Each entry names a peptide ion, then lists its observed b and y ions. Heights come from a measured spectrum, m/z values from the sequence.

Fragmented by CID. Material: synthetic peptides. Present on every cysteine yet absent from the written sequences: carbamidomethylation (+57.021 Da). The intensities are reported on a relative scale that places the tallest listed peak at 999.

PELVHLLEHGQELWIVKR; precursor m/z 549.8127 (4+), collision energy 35
175.119 (50) <y1>
201.645 (60) <y3++>
227.103 (170) <b2>
258.187 (60) <y4++>
272.181 (30) <y6+++>
288.661 (90) <b5++>
303.214 (70) <y2>
315.196 (30) <y7+++>
340.187 (110) <b3>
345.203 (150) <b6++>
351.227 (120) <y5++>
356.866 (40) <b9+++>
357.882 (10) <y8+++>
375.873 (20) <b10+++>
401.745 (60) <b7++>
402.282 (340) <y3>
407.769 (110) <y6++>
418.559 (50) <b11+++>
422.575 (160) <y10+++>
439.255 (60) <b4>
461.574 (220) <b12+++>
465.589 (80) <y11+++>
466.266 (110) <b8++>
472.290 (60) <y7++>
499.268 (180) <b13+++>
503.284 (170) <y12+++>
515.366 (380) <y4>
534.795 (689) <b9++>
536.319 (170) <y8++>
540.979 (729) <y13+++>
561.295 (40) <b14+++>
563.306 (50) <b10++>
564.830 (190) <y9++>
576.314 (120) <b5>
586.665 (470) <y14+++>
598.989 (30) <b15+++>
619.688 (230) <y15+++>
627.336 (80) <b11++>
632.012 (80) <b16+++>
633.359 (230) <y10++>
657.383 (999) <y16+++>
674.711 (210) <b17+++>
689.398 (140) <b6>
691.857 (549) <b12++>
697.881 (170) <y11++>
700.397 (370) <y17+++>
701.446 (390) <y5>
748.399 (390) <b13++>
754.423 (330) <y12++>
802.482 (330) <b7>
810.965 (80) <y13++>
814.530 (60) <y6>
841.438 (200) <b14++>
879.494 (60) <y14++>
897.981 (30) <b15++>
931.525 (100) <b8>
943.572 (30) <y7>
947.515 (20) <b16++>

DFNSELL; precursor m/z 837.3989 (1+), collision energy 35
263.103 (10) <b2>
377.146 (40) <b3>
461.261 (20) <y4>
464.178 (50) <b4>
575.304 (290) <y5>
593.220 (330) <b5>
706.304 (999) <b6>

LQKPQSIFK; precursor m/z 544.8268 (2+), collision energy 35
242.150 (250) <b2>
294.181 (40) <y2>
370.245 (30) <b3>
424.255 (240) <y7++>
488.285 (60) <y8++>
494.297 (40) <y4>
595.356 (10) <b5>
622.356 (20) <y5>
719.409 (999) <y6>
795.472 (60) <b7>
847.504 (569) <y7>
942.541 (70) <b8>

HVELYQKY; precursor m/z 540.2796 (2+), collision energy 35
182.081 (70) <y1>
237.135 (280) <b2>
240.134 (160) <b4++>
310.176 (180) <y2>
366.177 (60) <b3>
385.695 (10) <b6++>
422.216 (10) <y6++>
438.235 (40) <y3>
449.743 (130) <b7++>
479.261 (180) <b4>
601.298 (60) <y4>
642.325 (380) <b5>
714.382 (100) <y5>
770.383 (999) <b6>
843.425 (509) <y6>
898.478 (170) <b7>
942.493 (130) <y7>

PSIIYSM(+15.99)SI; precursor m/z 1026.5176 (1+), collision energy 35
298.176 (70) <b3>
366.169 (120) <y3>
411.260 (280) <b4>
453.201 (190) <y4>
574.324 (999) <b5>
616.265 (909) <y5>
661.356 (380) <b6>
729.349 (519) <y6>
808.391 (549) <b7>
842.433 (200) <y7>
895.423 (849) <b8>
929.465 (20) <y8>

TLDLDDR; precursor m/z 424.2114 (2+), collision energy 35
215.139 (260) <b2>
290.146 (50) <y2>
330.166 (80) <b3>
405.173 (60) <y3>
443.250 (20) <b4>
518.257 (90) <y4>
558.277 (30) <b5>
633.284 (999) <y5>

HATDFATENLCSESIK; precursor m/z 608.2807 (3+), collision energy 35
213.093 (13) <b4++>
260.197 (67) <y2>
322.145 (13) <b6++>
347.229 (160) <y3>
362.171 (53) <y6++>
372.669 (80) <b7++>
418.713 (67) <y7++>
425.178 (40) <b4>
437.190 (53) <b8++>
476.271 (240) <y4>
494.212 (226) <b9++>
540.255 (80) <y9++>
550.754 (999) <b10++>
563.304 (266) <y5>
572.246 (226) <b5>
590.779 (453) <y10++>
626.298 (27) <y11++>
630.769 (80) <b11++>
643.283 (226) <b6>
674.285 (80) <b12++>
699.832 (13) <y12++>
723.334 (839) <y6>
738.807 (173) <b13++>
744.331 (120) <b7>
757.346 (13) <y13++>
782.323 (160) <b14++>
807.869 (13) <y14++>
836.418 (146) <y7>
838.865 (107) <b15++>
843.388 (13) <y15++>
873.374 (120) <b8>
950.461 (173) <y8>
987.417 (186) <b9>
1079.504 (40) <y9>
1100.501 (27) <b10>
1180.551 (27) <y10>

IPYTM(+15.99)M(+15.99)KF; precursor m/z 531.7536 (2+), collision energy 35
166.086 (20) <y1>
211.144 (30) <b2>
374.207 (20) <b3>
426.685 (90) <y6++>
441.217 (10) <y3>
449.214 (70) <b7++>
475.255 (999) <b4>
588.252 (20) <y4>
689.300 (60) <y5>
769.326 (40) <b6>
852.363 (140) <y6>
897.421 (30) <b7>
949.416 (70) <y7>

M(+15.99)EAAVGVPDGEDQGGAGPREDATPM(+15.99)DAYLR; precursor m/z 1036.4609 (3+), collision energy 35
348.122 (20) <b3>
419.159 (20) <b4>
518.228 (30) <b5>
522.303 (20) <y4>
575.249 (40) <b6>
674.318 (90) <b7>
804.378 (10) <y14++>
881.419 (10) <y7>
896.918 (20) <y17++>
960.947 (70) <y18++>
1018.461 (40) <y19++>
1053.503 (20) <y9>
1111.493 (90) <y21++>
1217.532 (999) <y23++>
1267.067 (70) <y24++>
1295.577 (460) <y25++>
1345.112 (140) <y26++>
1380.630 (100) <y27++>
1416.149 (50) <y28++>

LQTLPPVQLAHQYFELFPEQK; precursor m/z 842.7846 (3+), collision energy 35
242.150 (10) <b2>
324.671 (40) <y5++>
343.198 (20) <b3>
456.282 (30) <b4>
501.267 (30) <y4>
648.335 (20) <y5>
825.420 (30) <y13++>
987.510 (30) <y16++>
1036.036 (999) <y17++>
1037.530 (220) <y8>
1092.578 (160) <y18++>
1143.102 (609) <y19++>

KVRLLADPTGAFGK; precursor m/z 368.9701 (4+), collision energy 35
240.134 (222) <y5++>
332.206 (888) <b9+++>
351.203 (444) <y3>
398.756 (222) <b7++>
422.240 (111) <y4>
442.922 (666) <b13+++>
447.282 (333) <b8++>
479.261 (999) <y5>
497.806 (444) <b9++>
526.317 (444) <b10++>
561.835 (111) <b11++>

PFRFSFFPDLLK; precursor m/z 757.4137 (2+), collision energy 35
245.128 (10) <b2>
260.197 (90) <y2>
373.281 (330) <y3>
391.703 (20) <b6++>
401.230 (80) <b3>
440.252 (10) <y7++>
465.237 (50) <b7++>
483.768 (20) <y8++>
488.308 (40) <y4>
513.763 (30) <b8++>
548.298 (90) <b4>
557.303 (50) <y9++>
571.277 (789) <b9++>
585.361 (480) <y5>
627.819 (330) <b10++>
635.330 (110) <b5>
684.361 (280) <b11++>
708.887 (80) <y11++>
732.429 (160) <y6>
782.398 (190) <b6>
879.497 (70) <y7>
929.467 (889) <b7>
966.529 (70) <y8>
1026.520 (40) <b8>
1113.598 (180) <y9>
1141.547 (999) <b9>
1254.631 (480) <b10>
1269.699 (30) <y10>
1367.715 (549) <b11>